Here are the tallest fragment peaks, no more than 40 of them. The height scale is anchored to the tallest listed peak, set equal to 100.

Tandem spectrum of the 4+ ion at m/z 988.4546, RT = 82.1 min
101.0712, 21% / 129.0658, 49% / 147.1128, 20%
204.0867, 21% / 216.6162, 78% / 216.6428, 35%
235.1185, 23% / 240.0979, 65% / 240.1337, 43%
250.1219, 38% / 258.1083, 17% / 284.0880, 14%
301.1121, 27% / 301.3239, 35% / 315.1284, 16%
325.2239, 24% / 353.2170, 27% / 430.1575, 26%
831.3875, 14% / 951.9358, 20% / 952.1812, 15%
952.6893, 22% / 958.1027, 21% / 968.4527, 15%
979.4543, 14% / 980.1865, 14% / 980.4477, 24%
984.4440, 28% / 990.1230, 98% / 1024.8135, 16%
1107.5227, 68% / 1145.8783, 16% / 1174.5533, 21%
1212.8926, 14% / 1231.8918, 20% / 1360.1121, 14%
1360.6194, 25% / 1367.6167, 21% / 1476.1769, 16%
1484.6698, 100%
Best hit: [+42.0106]-SQGDSNPAAIPHAAEDIQGDDRWMSQHNRFVLDCK, probability 90%
Theoretical neutral mass: 3949.7860 Da | Mass error: +0.8 ppm | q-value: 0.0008 | Taxon: Mus musculus | Neutral mass: 3949.789 Da | Residues whose order the peaks leave open: S1-Q2, S5-N6, P7-I10, P11-H12, A13-D16, I17-D33
Fragment annotation:
101.0712,imm. Q
147.1128,y1
235.1185,int. PH
240.0979,b2-H2O
240.1337,int. PAA
250.1219,y2
258.1083,b2
301.1121,int. QGD
315.1284,b3
353.2170,int. PAAI
430.1575,b4
990.1230,y25+++
1107.5227,y29+++
1174.5533,y19++
1212.8926,y32+++
1231.8918,y33+++
1367.6167,y23++
1476.1769,y25-NH3++
1484.6698,y25++

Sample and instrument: The sample was obtained from Mus musculus. Recorded for this sample: strain: C57BL/10J; extract: SDS lysate, MED FASP LysC and trypsin digest. Peptides were generated by digestion with trypsin. Fragment spectra were generated by HCD and measured on Q Exactive HF.